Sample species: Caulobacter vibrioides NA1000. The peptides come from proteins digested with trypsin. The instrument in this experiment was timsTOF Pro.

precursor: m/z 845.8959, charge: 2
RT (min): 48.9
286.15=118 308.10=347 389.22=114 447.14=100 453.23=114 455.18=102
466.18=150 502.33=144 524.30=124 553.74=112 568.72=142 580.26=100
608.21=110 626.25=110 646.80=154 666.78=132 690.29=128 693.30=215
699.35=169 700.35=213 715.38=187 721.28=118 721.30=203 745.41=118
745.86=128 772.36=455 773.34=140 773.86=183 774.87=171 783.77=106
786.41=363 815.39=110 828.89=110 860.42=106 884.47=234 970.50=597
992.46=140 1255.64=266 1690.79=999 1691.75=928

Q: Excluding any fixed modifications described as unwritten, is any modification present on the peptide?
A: Yes, record carbamidomethylation on C2.

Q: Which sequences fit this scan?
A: FC[+57.0215]QGDLSALYFDVR
Estimated confidence: 0.99

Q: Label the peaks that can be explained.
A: 308.10 -> b2, 389.22 -> y3, 608.21 -> b5, 693.30 -> a6, 699.35 -> y5, 721.30 -> b6, 772.36 -> y13++, 970.50 -> y8, 992.46 -> b9, 1255.64 -> y11, 1690.79 -> prec

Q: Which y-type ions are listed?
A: y3, y5, y8, y11 and y13.

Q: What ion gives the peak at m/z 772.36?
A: The signal at m/z 772.36 corresponds to y13++, namely the last 13 residues (CQGDLSALYFDVR), charge 2+.